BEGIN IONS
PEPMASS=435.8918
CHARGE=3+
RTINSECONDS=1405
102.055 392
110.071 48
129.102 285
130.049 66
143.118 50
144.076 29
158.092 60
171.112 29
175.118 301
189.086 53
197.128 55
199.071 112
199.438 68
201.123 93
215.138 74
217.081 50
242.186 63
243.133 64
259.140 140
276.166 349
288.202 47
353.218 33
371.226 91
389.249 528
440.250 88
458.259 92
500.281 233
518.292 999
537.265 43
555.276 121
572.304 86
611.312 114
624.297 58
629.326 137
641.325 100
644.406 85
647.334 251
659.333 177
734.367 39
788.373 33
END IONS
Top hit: KLESNSEELTR
Posterior probability: 99%
Intensity explained: 82% | Cleavages seen: 9 of 10 | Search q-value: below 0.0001 | Protein match: Putative tropomodulin (G4VJX4) | Location: 196-206 | Measured neutral mass: 1304.654 Da
Fragment assignments: immonium E at 102.055, y1-NH3 at 158.092, y1 at 175.118, int. ES-CO at 189.086, int. LT-H2O at 197.128, int. ES-H2O at 199.071, int. LT at 215.138, int. ES at 217.081, b2 at 242.186, int. LE at 243.133, y2-NH3 at 259.140, y2 at 276.166, b3-H2O at 353.218, b3 at 371.226, y3 at 389.249, b4-H2O at 440.250, b4 at 458.259, y4-H2O at 500.281, y4 at 518.292, b5-NH3 at 555.276, b5 at 572.304, y5-H2O at 629.326, b6-H2O at 641.325, y5 at 647.334, b6 at 659.333, y6 at 734.367, b7 at 788.373

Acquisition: Source organism: Schistosoma mansoni. The sample: material: esophageal fragment of adult worm; time: adult, 45 days after mouse infection. The sample was digested using trypsin. Which instrument? Q Exactive HF.